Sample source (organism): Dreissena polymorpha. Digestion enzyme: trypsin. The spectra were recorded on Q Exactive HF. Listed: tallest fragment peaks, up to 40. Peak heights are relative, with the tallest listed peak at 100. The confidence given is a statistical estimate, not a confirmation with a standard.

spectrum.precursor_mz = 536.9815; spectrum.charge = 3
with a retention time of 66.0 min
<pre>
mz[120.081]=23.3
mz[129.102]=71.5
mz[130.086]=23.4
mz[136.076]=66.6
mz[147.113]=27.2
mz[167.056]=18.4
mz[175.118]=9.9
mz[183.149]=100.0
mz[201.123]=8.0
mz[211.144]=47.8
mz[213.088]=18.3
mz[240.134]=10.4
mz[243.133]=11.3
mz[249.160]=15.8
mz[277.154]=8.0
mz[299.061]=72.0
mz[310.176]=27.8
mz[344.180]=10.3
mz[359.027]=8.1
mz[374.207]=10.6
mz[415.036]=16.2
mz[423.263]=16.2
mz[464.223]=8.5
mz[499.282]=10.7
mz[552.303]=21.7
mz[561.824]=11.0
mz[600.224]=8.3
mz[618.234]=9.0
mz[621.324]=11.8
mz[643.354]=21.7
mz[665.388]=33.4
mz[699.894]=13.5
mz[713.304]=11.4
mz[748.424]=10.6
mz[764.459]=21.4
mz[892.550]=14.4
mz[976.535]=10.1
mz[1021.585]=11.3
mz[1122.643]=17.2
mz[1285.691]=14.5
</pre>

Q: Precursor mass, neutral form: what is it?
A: In daltons, 1607.923, from (m/z − 1.00728) × 3.

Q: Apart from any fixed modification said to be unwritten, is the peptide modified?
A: None.

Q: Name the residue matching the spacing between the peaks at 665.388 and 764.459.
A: A difference of 99.071 is observed; it matches valine (V), residue mass 99.068.

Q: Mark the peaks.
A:
y1	147.113
y2	310.176
y3	423.263
y4	552.303
y5	665.388
y6	764.459
y7	892.550
y8	1021.585
y9	1122.643
y9(2+)	561.824
y10(2+)	643.354
y11(2+)	699.894
y12(2+)	748.424
y12(3+)	499.282
b2	211.144
y1-H2O	129.102
y1-NH3	130.086
a2	183.149
int. IE	243.133
int. IY-CO	249.160
int. IY	277.154
int. PIY	374.207
imm Y	136.076

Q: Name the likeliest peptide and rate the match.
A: LPIYTEKVIELYK
Probability: 99%